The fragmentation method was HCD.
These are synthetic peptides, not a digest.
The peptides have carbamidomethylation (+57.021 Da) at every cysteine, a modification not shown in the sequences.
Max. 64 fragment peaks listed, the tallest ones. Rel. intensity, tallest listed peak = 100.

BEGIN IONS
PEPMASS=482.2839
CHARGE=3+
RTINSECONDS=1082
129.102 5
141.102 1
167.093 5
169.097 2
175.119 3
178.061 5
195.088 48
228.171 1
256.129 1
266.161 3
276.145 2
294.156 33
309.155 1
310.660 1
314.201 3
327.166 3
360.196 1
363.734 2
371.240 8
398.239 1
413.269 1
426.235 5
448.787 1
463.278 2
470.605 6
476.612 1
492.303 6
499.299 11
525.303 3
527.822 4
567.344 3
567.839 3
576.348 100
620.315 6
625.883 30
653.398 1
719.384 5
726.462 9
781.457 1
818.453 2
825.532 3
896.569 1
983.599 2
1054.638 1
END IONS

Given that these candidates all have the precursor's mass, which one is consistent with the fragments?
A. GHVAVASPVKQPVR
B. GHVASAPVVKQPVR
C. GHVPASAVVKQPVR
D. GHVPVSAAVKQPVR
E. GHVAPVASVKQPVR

Pick C, GHVPASAVVKQPVR. b and y ions matched to peaks: 13 for A, 17 for B, 23 for C, 15 for D and 15 for E.

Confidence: 0.99
Peak labels: {"int(PA-CO)": 141.102, "a2": 167.093, "int(PA)": 169.097, "y1": 175.119, "b2": 195.088, "int(VK)": 228.171, "int(PAS)": 256.129, "a3": 266.161, "b3-H2O": 276.145, "b3": 294.156, "b7++": 310.660, "y5++": 314.201, "int(PASA)": 327.166, "b8++": 360.196, "y6++": 363.734, "y3": 371.240, "y7++": 413.269, "int(PASAV)": 426.235, "y8++": 448.787, "y13+++": 463.278, "prec-NH3+++": 476.612, "y9++": 492.303, "y4": 499.299, "int(PASAVV)": 525.303, "y10++": 527.822, "y11-H2O++": 567.344, "y11-NH3++": 567.839, "y11++": 576.348, "b7": 620.315, "y12++": 625.883, "b8": 719.384, "y6": 726.462, "b9": 818.453, "y7": 825.532, "y8": 896.569, "y9": 983.599, "y10": 1054.638}